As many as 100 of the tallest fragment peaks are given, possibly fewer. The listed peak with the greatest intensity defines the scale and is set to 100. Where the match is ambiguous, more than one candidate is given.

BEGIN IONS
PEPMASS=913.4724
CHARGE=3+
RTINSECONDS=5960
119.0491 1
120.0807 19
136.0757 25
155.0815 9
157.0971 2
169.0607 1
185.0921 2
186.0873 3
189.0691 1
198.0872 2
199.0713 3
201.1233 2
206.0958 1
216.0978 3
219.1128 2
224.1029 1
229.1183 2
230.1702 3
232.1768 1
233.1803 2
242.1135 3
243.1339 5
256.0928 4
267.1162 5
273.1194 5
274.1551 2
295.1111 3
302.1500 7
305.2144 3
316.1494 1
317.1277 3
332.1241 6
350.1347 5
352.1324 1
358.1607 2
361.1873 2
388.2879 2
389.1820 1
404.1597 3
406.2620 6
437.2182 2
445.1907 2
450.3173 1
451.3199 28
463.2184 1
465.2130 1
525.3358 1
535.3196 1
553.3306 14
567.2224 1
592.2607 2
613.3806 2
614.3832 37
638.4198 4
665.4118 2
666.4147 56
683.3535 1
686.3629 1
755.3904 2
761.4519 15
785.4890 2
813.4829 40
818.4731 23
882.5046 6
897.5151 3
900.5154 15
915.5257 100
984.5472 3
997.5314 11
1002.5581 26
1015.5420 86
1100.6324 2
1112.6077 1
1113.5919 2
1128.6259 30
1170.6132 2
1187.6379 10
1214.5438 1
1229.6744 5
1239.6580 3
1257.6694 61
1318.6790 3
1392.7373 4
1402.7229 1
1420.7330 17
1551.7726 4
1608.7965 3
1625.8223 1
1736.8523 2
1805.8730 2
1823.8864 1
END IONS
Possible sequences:
#1 [TMTpro]-TFIFSDLEYMGQSPGFYK[TMTpro]: 0.99
Modifications: a TMTpro tag on the N-terminus and a TMTpro tag on K18 | Formula: C117[13C]14H190N22[15N]4O35S | Calculated monoisotopic mass: 2737.3959 Da | Explained intensity: 94% | Bonds covered: 17 of 17 | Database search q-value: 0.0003 | Source protein: Tryptophan--tRNA ligase, cytoplasmic (Wars1, Q6P7B0) | Organism: Rattus norvegicus | Residues whose order the peaks leave open: none
Interpreted peaks: 451.3199 y1 +K[TMTpro]; 614.3832 y2 +Y; 761.4519 y3 +F; 818.4731 y4 +G; 915.5257 y5 +P; 1002.5581 y6 +S; 1187.6379 y8 +GQ; 1318.6790 y9 +M; 406.2620 b1 +[TMTpro]-T; 553.3306 b2 +F; 666.4147 b3 +I; 813.4829 b4 +F; 900.5154 b5 +S; 1015.5420 b6 +D; 1128.6259 b7 +L; 1257.6694 b8 +E; 1420.7330 b9 +Y; 1551.7726 b10 +M; 1608.7965 b11 +G; 1736.8523 b12 +Q; 1823.8864 b13 +S; 984.5472 y6-H2O; 1112.6077 y7-H2O; 1113.5919 y7-NH3; 1170.6132 y8-NH3; 535.3196 b2-H2O; 882.5046 b5-H2O; 997.5314 b6-H2O; 1239.6580 b8-H2O; 1402.7229 b9-H2O; 1805.8730 b13-H2O; 525.3358 a2; 638.4198 a3; 785.4890 a4; 1100.6324 a7; 1229.6744 a8; 1392.7373 a9; 155.0815 PG internal; 157.0971 SP-CO internal; 185.0921 SP internal; 186.0873 GQ internal; 189.0691 MG internal; 198.0872 QS-H2O internal; 201.1233 DL-CO internal; 216.0978 QS internal; 224.1029 SPG-H2O internal; 229.1183 DL internal; 242.1135 SPG internal; 243.1339 LE internal; 267.1162 YM-CO internal; 273.1194 GQS internal; 295.1111 YM internal; 302.1500 PGF internal; 316.1494 SDL internal; 317.1277 MGQ internal; 332.1241 FSD-H2O internal; 350.1347 FSD internal; 352.1324 YMG internal; 358.1607 DLE internal; 389.1820 SPGF internal; 404.1597 MGQS internal; 445.1907 SDLE internal; 463.2184 IFSD internal; 465.2130 PGFY internal; 120.0807 immonium F; 136.0757 immonium Y; 305.2144 cleaved tag

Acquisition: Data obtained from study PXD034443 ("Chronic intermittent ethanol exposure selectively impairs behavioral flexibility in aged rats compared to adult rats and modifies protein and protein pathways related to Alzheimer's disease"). The sample comes from Rattus norvegicus. Experimental condition: material: hippocampus; time: aged (70 weeks old at start); tmt mix: ethanol gavage and water gavage rats; fraction: 13. The proteins underwent trypsin digestion. Source instrument: Q Exactive HF.